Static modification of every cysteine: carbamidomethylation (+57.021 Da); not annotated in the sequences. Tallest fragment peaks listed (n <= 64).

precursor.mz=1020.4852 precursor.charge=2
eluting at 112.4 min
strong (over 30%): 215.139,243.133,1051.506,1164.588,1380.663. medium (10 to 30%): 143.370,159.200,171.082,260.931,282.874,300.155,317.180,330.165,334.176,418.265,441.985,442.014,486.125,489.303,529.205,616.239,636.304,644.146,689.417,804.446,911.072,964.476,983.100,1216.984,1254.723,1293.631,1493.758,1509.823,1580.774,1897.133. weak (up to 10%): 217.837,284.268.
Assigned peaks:
418.265  y4
489.303  y5
689.417  y7
804.446  y8
964.476  y9
1051.506  y10
1164.588  y11
1293.631  y12
1380.663  y13
1493.758  y14
1580.774  y15
243.133  b2
300.155  b3
529.205  b5-H2O
215.139  a2
330.165  internal LSE
Candidate: LEGCSLSEISCDSLASALK
Posterior probability: 0.99
Modified residues: only the fixed ones; Theoretical neutral mass: 2038.9551 Da; Precursor error: +0.4 ppm; Share of listed intensity explained: 67%; Observed mass: 2038.956 Da; Order not fixed by the main ion series: L1-E2, S13-L14, S16-K19

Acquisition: The sample analysed here came from Sparus aurata. Experimental condition: material: skin mucus; treatment: hypoxia. Enzyme: trypsin. The data come from Q Exactive.